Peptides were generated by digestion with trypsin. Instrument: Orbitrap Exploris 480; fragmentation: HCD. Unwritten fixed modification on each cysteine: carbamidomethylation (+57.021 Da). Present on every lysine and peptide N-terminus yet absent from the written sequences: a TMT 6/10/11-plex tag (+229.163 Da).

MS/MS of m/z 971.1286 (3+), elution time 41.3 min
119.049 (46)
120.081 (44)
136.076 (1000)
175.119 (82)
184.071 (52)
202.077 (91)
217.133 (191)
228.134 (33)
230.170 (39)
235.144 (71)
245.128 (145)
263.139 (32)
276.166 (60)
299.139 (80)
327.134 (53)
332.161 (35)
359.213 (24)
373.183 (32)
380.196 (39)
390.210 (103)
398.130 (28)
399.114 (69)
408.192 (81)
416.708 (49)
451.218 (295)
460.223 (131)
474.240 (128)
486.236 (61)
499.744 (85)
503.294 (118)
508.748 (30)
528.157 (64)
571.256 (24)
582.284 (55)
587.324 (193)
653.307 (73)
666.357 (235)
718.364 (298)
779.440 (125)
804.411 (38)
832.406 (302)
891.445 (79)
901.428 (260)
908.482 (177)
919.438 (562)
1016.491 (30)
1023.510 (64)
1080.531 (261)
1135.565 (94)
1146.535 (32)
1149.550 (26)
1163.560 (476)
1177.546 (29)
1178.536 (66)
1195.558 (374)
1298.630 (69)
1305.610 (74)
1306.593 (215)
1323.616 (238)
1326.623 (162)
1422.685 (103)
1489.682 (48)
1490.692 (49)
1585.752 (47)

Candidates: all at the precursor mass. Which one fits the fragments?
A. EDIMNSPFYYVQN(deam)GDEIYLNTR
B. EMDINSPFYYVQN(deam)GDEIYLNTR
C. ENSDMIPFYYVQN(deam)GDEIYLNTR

A = EDIMNSPFYYVQN(deam)GDEIYLNTR. b and y ions with a match: 23 for A, 21 for B and 19 for C.

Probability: 99%
Labelled peaks:
mz,ion
120.081,immonium F
136.076,immonium Y
175.119,y1
217.133,int. PF-CO
228.134,int. VQ
230.170,whole tag
235.144,int. YV-CO
245.128,int. PF
263.139,int. YV
276.166,y2
299.139,int. YY-CO
327.134,int. YY
332.161,int. SPF
359.213,b1
373.183,y3-NH3
390.210,y3
408.192,int. PFY
474.240,b2
503.294,y4
571.256,int. PFYY
587.324,b3
653.307,y11-H2O++
666.357,y5
718.364,b4
779.440,y6
804.411,a5
832.406,b5
891.445,a6
901.428,b6-H2O
908.482,y7
919.438,b6
1016.491,b7
1023.510,y8
1080.531,y9
1135.565,a8
1146.535,b8-NH3
1163.560,b8
1177.546,y10-H2O
1178.536,y10-NH3
1195.558,y10
1298.630,a9
1305.610,y11-H2O
1306.593,y11-NH3
1323.616,y11
1326.623,b9
1422.685,y12
1489.682,b10
1490.692,b10 iso1
1585.752,y13